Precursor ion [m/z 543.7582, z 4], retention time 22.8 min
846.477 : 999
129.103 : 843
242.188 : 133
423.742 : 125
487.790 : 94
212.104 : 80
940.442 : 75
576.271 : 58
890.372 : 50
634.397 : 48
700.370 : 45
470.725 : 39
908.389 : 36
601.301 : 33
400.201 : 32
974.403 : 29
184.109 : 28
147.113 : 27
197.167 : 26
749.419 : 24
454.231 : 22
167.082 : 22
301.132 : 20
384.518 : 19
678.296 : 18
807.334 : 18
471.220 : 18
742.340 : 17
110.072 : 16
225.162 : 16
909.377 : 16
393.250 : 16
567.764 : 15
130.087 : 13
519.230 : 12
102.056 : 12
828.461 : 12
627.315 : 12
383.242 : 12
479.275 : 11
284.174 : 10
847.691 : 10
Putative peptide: YHVYDETIPNPTDEN(deam)VHK
P(correct): 0.95
Next best: none
Modified residues: deamidation on N15 | Chemical formula: C96H138N24O34 | Precursor error: +10.6 ppm | Matched intensity: 43% | Bond coverage: 12 of 17 | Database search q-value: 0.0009 | Observed mass: 2171.004 Da
Annotated peaks: {"102.06": "E immonium", "110.07": "H immonium", "129.10": "y1-H2O", "130.09": "y1-NH3", "147.11": "y1", "284.17": "y2", "301.13": "b2", "383.24": "y3", "384.52": "y10³⁺", "400.20": "b3", "470.73": "y8²⁺", "519.23": "y9-NH3²⁺", "567.76": "y10-NH3²⁺", "576.27": "y10²⁺", "627.32": "y5", "678.30": "b5", "742.34": "y6", "807.33": "b6", "890.37": "b7-H2O", "908.39": "b7", "940.44": "y8"}

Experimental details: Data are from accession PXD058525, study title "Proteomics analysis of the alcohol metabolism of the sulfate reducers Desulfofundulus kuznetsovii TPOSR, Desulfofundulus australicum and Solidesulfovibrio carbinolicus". Experimental condition: material: cells; genotype: wild type; treatment: electron donor: methanol; dose: 20 mM; medium: sulfate basal medium with cobalt and vitamin B12; time: mid-exponential phase. The enzyme used for digestion was trypsin. Fragmentation: HCD; instrument: Orbitrap Exploris 480.